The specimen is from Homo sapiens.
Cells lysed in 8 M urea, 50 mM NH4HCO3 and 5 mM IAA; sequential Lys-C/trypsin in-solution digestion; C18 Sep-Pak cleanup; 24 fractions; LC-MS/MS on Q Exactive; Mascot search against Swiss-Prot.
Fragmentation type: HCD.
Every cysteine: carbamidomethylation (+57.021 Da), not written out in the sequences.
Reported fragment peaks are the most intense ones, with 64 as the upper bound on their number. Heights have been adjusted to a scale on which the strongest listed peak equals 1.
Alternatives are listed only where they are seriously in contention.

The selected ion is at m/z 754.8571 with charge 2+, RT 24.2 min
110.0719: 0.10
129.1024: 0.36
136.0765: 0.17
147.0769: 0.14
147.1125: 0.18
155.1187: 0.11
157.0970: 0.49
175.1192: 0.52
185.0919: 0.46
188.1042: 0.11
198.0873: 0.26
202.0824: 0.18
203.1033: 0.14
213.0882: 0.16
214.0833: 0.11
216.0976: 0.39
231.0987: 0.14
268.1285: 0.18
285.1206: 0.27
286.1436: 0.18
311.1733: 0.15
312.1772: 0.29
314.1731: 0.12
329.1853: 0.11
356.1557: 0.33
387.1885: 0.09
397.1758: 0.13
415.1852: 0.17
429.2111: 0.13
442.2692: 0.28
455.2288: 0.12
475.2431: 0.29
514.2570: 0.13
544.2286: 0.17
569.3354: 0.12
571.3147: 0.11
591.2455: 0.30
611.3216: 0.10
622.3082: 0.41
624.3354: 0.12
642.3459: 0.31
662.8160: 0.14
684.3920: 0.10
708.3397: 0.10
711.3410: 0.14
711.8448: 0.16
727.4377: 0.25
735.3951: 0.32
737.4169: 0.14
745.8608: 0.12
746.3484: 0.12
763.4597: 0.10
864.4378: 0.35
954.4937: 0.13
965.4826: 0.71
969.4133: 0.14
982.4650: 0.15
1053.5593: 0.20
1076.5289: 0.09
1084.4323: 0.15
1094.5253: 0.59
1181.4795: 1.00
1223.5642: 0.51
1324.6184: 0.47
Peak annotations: y7 = 965.4826 | y8 = 1094.5253 | y1 = 175.1192 | y9 = 1223.5642 | a2 = 157.0970 | y10 = 1324.6184 | b2 = 185.0919 | y4 = 622.3082 | y6 = 864.4378 | y5 = 735.3951 | y2 = 312.1772 | y3 = 475.2431 | b3-H2O = 268.1285 | b3 = 286.1436 | b4 = 415.1852 | b5 = 544.2286 | immonium Y = 136.0765 | internal-TE-H2O = 213.0882 | y11++ isotope = 711.8448 | internal-TE-CO = 203.1033 | internal-TE = 231.0987 | y10++ = 662.8160 | y11++ = 711.3410 | b4-H2O = 397.1758 | precursor-H2O++ = 745.8608 | precursor-NH3++ = 746.3484 | immonium H = 110.0719 | y8-H2O = 1076.5289 | a4 = 387.1885
Call: SPTEETEIFYHR
ID confidence: high
Close rivals: none
Mods: none
Formula: C67H97N17O23
Monoisotopic mass: 1507.6943 Da
Explained intensity: 53%
Cleavages seen: 11 of 11